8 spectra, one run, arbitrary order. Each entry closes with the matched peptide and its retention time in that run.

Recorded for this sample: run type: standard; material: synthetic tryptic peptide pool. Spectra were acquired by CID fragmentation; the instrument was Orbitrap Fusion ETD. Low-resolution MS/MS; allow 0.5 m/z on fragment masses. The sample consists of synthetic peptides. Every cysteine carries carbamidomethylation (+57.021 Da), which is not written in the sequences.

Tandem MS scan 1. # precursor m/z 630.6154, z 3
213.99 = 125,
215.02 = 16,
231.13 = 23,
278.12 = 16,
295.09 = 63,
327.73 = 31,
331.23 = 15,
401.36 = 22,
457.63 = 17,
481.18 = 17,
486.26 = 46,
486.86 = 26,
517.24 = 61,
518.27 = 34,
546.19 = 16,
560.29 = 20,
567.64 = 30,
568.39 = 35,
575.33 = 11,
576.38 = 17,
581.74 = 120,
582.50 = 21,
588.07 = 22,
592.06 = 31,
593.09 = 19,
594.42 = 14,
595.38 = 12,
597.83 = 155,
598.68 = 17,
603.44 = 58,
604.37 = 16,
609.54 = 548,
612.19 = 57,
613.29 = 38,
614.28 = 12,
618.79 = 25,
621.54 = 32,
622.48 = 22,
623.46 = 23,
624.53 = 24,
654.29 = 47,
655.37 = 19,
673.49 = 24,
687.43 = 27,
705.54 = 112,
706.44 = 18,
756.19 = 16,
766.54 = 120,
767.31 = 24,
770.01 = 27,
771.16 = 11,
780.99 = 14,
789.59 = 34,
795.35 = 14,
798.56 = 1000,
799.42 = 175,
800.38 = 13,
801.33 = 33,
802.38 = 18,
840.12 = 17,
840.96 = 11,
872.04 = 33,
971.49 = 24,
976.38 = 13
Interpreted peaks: 517.24 y_5; 654.29 y_6; 327.73 y_6++; 801.33 y_7; 401.36 y_7++; 971.49 y_9; 486.26 y_9++; 705.54 y_12++; 770.01 y_13++; 798.56 y_14++; 872.04 y_15++; 581.74 y_15+++; 295.09 b_2; 618.79 b_10++; 687.43 b_11++; 609.54 b_10-H2O++; 655.37 y_6 13C; 802.38 y_7 13C
Sequence: FM[+15.9949]GEM[+15.9949]QYGLFHGEGVR, probability 0.99
RT (min): 32.0

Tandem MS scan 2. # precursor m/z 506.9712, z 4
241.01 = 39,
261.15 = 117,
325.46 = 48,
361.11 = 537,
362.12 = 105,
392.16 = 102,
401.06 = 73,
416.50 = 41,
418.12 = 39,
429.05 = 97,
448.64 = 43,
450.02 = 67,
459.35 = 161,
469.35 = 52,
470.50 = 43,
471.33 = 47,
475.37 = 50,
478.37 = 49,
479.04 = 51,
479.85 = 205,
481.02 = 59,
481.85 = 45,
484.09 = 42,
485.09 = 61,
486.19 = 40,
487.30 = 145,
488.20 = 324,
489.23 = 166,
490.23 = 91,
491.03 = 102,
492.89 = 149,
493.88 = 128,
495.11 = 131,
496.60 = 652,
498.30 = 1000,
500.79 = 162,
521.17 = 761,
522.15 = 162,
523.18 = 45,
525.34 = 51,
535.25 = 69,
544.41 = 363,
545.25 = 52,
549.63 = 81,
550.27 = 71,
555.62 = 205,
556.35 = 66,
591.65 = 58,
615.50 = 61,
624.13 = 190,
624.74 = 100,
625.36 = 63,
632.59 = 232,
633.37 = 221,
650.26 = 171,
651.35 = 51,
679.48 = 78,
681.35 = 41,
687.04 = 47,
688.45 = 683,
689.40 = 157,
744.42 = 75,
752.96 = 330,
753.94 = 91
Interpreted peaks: 361.11 y_3; 521.17 y_4; 261.15 y_4++; 650.26 y_5; 479.85 b_8++; 544.41 b_9++; 624.13 b_10++; 688.45 b_11++; 459.35 b_11+++; 752.96 b_12++; 681.35 b_6-NH3; 362.12 y_3 13C; 522.15 y_4 13C; 651.35 y_5 13C
Sequence: MHTVKTPYECQECGER, probability 0.99
RT (min): 17.2

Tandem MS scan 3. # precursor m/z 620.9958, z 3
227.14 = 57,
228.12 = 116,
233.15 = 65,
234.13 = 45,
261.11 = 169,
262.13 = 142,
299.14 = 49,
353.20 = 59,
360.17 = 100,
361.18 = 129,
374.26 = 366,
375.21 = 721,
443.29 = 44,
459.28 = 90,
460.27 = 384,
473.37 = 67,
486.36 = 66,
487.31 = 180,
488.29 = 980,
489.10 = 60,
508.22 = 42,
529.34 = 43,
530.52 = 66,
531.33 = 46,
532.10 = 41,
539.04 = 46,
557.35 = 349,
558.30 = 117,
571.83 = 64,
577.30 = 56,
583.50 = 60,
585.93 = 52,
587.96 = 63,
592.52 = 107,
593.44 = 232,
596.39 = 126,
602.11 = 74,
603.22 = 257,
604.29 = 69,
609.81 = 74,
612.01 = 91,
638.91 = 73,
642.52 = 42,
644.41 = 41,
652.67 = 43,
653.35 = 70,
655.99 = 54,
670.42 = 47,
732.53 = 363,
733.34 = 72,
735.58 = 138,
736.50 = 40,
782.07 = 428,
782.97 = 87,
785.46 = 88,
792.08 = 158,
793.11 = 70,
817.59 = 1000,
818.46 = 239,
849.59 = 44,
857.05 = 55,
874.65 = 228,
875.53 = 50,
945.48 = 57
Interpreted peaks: 460.27 y_4; 557.35 y_5; 670.42 y_6; 785.46 y_7; 945.48 y_8; 473.37 y_8++; 732.53 y_12++; 782.07 y_13++; 817.59 y_14++; 874.65 y_15++; 228.12 b_2; 299.14 b_3; 596.39 b_10++; 443.29 y_4-NH3; 558.30 y_5 13C
Sequence: LNAVSHFFCDIPSLLK, probability 0.99
RT (min): 51.3

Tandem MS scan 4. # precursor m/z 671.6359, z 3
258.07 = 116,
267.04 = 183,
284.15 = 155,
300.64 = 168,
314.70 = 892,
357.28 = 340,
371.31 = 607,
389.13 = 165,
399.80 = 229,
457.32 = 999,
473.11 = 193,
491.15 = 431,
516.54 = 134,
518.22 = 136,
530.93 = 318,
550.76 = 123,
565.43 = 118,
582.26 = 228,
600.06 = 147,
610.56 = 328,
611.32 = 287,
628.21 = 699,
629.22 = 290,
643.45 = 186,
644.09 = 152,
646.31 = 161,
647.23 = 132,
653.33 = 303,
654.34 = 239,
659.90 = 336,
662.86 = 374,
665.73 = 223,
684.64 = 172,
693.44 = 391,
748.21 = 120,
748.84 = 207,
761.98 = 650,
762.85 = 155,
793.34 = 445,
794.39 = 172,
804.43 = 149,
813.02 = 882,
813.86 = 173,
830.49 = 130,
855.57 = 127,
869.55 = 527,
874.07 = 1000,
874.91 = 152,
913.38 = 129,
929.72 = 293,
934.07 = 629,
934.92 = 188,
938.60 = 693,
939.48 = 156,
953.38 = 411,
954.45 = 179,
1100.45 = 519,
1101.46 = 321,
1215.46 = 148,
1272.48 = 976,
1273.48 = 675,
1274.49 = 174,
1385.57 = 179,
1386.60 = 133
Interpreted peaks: 389.13 y_3; 518.22 y_4; 646.31 y_5; 793.34 y_6; 953.38 y_7; 1100.45 y_8; 550.76 y_8++; 1215.46 y_9; 1272.48 y_10; 1385.57 y_11; 693.44 y_11++; 761.98 y_12++; 830.49 y_13++; 874.07 y_14++; 938.60 y_15++; 267.04 b_2; 491.15 b_4; 628.21 b_5; 314.70 b_5++; 371.31 b_6++; 399.80 b_7++; 913.38 b_8; 457.32 b_8++; 530.93 b_9++; 610.56 b_10++; 748.21 b_12++; 813.02 b_13++; 869.55 b_14++; 934.07 b_15++; 258.07 y_2-H2O; 473.11 b_4-H2O; 665.73 parent-H2O+++; 794.39 y_6 13C; 954.45 y_7 13C; 1101.46 y_8 13C; 1273.48 y_10 13C; 1386.60 y_11 13C
Sequence: HESHHIGDFCFQEIEK, probability 0.99
RT (min): 30.5

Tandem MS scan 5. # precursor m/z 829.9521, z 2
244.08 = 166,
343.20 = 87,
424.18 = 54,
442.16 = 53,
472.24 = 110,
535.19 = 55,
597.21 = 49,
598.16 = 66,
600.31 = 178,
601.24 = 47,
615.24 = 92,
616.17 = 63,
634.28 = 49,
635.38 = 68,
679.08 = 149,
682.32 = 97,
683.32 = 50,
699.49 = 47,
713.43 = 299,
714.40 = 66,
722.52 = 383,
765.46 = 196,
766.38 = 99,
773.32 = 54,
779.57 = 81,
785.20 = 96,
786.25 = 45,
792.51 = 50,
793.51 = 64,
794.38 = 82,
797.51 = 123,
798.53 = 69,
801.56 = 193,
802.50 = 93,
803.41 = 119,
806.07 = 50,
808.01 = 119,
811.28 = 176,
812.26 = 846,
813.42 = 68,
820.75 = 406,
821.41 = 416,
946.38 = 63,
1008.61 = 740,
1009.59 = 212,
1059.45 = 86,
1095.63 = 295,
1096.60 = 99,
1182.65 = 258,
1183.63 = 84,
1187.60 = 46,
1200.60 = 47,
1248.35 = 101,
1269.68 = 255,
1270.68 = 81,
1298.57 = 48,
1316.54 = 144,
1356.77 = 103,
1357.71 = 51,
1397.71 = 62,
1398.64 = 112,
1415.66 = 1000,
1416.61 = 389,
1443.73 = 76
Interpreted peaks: 244.08 y_2; 343.20 y_3; 472.24 y_4; 600.31 y_5; 713.43 y_6; 1008.61 y_9; 1095.63 y_10; 1182.65 y_11; 1269.68 y_12; 635.38 y_12++; 1356.77 y_13; 679.08 y_13++; 1443.73 y_14; 722.52 y_14++; 779.57 y_15++; 946.38 b_10; 1059.45 b_11; 1187.60 b_12; 1316.54 b_13; 1415.66 b_14; 794.38 y_7-H2O; 634.28 b_7-NH3; 1298.57 b_13-H2O; 1397.71 b_14-H2O; 1398.64 b_14-NH3; 820.75 parent-H2O++; 601.24 y_5 13C; 714.40 y_6 13C; 1009.59 y_9 13C; 1096.60 y_10 13C; 1183.63 y_11 13C; 1270.68 y_12 13C; 1357.71 y_13 13C; 1416.61 b_14 13C
Sequence: TNSSSSSPVVLKEVPK, probability 0.99
RT (min): 26.2

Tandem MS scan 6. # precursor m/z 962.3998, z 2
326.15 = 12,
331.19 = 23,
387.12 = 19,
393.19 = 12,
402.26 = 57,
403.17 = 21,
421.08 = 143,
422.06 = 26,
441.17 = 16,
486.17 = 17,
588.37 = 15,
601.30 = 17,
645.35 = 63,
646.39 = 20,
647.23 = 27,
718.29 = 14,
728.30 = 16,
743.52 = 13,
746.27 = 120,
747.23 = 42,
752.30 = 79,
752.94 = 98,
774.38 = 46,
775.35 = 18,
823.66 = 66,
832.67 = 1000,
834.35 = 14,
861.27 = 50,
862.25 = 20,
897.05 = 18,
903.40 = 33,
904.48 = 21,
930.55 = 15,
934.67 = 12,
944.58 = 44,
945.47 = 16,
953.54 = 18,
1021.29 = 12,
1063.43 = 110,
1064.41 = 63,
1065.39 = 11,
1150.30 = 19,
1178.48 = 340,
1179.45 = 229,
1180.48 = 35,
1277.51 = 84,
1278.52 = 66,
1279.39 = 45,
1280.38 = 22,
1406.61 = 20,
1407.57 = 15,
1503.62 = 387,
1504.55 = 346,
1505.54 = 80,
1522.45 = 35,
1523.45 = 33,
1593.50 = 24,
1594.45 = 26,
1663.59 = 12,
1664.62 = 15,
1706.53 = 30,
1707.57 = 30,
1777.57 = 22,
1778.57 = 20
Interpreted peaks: 331.19 y_3; 402.26 y_4; 588.37 y_5; 645.35 y_6; 774.38 y_7; 903.40 y_8; 1063.43 y_9; 1178.48 y_10; 1277.51 y_11; 1406.61 y_12; 1503.62 y_13; 752.30 y_13++; 832.67 y_14++; 421.08 b_3; 647.23 b_5; 746.27 b_6; 861.27 b_7; 1021.29 b_8; 1150.30 b_9; 1279.39 b_10; 1522.45 b_12; 1593.50 b_13; 1706.53 b_14; 1777.57 b_15; 422.06 b_3 13C; 646.39 y_6 13C; 747.23 b_6 13C; 775.35 y_7 13C; 862.25 b_7 13C; 904.48 y_8 13C; 1064.41 y_9 13C; 1179.45 y_10 13C; 1278.52 y_11 13C; 1280.38 b_10 13C; 1407.57 y_12 13C; 1504.55 y_13 13C; 1523.45 b_12 13C; 1594.45 b_13 13C; 1707.57 b_14 13C; 1778.57 b_15 13C
Sequence: MECPEVDCEEGWALAK, probability 0.99
RT (min): 37.2

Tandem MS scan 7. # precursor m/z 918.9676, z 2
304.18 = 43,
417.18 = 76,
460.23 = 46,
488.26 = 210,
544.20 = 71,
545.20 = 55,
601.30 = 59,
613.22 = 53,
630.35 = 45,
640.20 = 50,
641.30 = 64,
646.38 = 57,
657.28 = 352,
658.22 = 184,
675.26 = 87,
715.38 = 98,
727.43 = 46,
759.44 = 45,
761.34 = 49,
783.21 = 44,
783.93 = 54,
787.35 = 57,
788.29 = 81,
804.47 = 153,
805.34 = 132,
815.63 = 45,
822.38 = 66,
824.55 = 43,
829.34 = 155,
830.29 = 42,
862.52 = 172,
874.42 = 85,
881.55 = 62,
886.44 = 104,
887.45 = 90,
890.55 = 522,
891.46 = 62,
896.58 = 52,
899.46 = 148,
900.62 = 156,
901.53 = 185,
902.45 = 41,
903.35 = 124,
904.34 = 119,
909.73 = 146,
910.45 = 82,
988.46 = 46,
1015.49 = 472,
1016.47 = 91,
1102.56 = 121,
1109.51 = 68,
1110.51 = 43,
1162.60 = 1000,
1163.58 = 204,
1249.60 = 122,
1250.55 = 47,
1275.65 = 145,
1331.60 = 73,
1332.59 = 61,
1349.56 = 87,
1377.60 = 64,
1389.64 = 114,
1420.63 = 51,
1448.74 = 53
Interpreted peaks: 304.18 y_2; 417.18 y_3; 488.26 y_4; 601.30 y_5; 715.38 y_6; 829.34 y_7; 1015.49 y_9; 1162.60 y_10; 1275.65 y_11; 1389.64 y_12; 675.26 b_6; 822.38 b_7; 1349.56 b_12; 1420.63 b_13; 899.46 y_8-NH3; 544.20 b_5-H2O; 657.28 b_6-H2O; 903.35 b_8-H2O; 1331.60 b_12-H2O; 909.73 parent-H2O++; 830.29 y_7 13C; 1016.47 y_9 13C; 1163.58 y_10 13C
Sequence: ENGFNIFVSNNIALER, probability 0.99
RT (min): 47.9

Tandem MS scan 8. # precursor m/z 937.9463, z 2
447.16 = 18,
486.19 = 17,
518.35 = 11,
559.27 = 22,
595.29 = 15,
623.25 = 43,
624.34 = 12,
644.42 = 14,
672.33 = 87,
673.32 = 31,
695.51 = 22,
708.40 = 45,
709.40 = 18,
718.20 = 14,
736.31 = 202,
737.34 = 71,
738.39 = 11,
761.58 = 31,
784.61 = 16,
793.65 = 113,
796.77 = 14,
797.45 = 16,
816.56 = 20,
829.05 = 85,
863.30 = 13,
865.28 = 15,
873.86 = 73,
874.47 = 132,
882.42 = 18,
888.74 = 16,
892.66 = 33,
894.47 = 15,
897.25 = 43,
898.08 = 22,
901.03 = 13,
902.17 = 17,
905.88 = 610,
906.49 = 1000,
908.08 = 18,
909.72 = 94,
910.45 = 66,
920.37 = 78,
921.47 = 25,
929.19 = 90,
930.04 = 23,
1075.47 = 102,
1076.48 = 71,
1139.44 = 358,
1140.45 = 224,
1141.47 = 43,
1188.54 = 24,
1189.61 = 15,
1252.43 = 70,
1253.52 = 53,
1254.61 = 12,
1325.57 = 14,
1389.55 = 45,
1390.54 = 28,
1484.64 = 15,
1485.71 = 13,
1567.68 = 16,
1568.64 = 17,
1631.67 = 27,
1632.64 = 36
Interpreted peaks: 1139.44 y_9; 1252.43 y_10; 1389.55 y_11; 695.51 y_11++; 793.65 y_13++; 829.05 y_14++; 623.25 b_6; 736.31 b_7; 1484.64 b_13; 1631.67 b_14; 708.40 a_7; 624.34 b_6 13C; 737.34 b_7 13C; 1140.45 y_9 13C; 1253.52 y_10 13C; 1390.54 y_11 13C; 1485.71 b_13 13C
Sequence: AM[+15.9949]APVHLPLSCYQM[+15.9949]PK, probability 0.90
RT (min): 32.1